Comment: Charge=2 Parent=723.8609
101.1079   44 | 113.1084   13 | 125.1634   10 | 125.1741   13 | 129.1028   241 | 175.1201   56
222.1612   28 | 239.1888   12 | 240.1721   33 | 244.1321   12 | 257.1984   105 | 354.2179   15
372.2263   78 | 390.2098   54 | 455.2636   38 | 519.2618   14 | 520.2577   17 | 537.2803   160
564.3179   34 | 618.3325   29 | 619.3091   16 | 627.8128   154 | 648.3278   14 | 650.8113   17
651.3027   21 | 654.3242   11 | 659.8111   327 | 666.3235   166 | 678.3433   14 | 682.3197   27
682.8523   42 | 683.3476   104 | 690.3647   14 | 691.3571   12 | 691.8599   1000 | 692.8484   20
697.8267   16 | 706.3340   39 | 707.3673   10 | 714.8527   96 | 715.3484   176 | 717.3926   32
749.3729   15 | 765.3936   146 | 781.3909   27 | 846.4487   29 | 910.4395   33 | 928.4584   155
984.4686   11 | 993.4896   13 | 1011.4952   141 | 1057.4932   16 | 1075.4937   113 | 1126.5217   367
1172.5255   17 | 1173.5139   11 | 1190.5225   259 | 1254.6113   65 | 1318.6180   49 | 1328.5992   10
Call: KKDM(+15.99)YVEFGGTR
Match confidence: 99%
Chemical formula: C63H99N17O20S | Monoisotopic mass: 1445.6973 Da | Bonds covered: 9 of 11 | Neutral mass: 1445.707 Da | Residues whose order the peaks leave open: G9-T11
Explained peaks: 691.8599 prec-CH4SO²⁺, 1126.5217 y10-CH4SO, 659.8111 y11²⁺, 1190.5225 y10, 715.3484 prec-NH3²⁺, 666.3235 y6, 537.2803 y5, 928.4584 y8, 627.8128 y11-CH4SO²⁺, 765.3936 y7, 1011.4952 y9-CH4SO, 1075.4937 y9, 257.1984 b2, 714.8527 prec-H2O²⁺, 372.2263 b3, 1254.6113 y11-CH4SO, 175.1201 y1, 390.2098 y4, 1318.6180 y11, 101.1079 a1, 455.2636 b4-CH4SO, 240.1721 b2-NH3, 910.4395 b7, 717.3926 b6-CH4SO, 781.3909 b6, 682.3197 b5, 651.3027 y11-NH3²⁺, 650.8113 y11-H2O²⁺, 520.2577 y5-NH3, 354.2179 b3-H2O, 519.2618 b4, 244.1321 internal KD, 239.1888 b2-H2O

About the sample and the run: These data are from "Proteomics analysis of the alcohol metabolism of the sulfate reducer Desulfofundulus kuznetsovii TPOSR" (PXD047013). Derived from Desulfofundulus sp. TPOSR. Recorded for this sample: strain: TPOSR (DSM 110707); genome: GCF_011393055.1; material: cells; treatment: lactate (20 mM) as electron donor; time: mid-exponential phase. Enzymatic digestion was performed using trypsin. The instrument was Orbitrap Exploris 480, and the fragmentation method was HCD.